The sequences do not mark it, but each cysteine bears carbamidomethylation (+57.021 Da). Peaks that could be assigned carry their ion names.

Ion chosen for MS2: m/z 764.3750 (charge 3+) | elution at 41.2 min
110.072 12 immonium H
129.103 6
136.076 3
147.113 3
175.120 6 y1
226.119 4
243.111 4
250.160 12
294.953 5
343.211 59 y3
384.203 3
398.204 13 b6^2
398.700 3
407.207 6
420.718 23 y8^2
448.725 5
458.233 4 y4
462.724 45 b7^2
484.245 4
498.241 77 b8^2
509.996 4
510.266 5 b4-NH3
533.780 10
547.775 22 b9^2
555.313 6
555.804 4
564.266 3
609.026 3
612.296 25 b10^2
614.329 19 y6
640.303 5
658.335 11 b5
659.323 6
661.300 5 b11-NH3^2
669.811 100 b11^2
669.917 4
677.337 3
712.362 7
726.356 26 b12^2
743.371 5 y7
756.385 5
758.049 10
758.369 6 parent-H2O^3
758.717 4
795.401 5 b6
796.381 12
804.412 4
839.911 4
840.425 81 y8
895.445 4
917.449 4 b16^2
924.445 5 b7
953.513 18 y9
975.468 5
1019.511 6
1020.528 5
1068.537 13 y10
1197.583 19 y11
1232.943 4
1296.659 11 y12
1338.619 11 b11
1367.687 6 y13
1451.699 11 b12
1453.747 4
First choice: REQLMHQ(deam)AVEDLPEGVDPAR
Reliability: 60%
Next best: REQ(deam)LMHQAVEDLPEGVDPAR (confidence 40%)
Protein match: Villin-like protein (VILL, O15195)

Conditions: Sample: Homo sapiens. Digestion was done with trypsin. The experiment used HCD for fragmentation.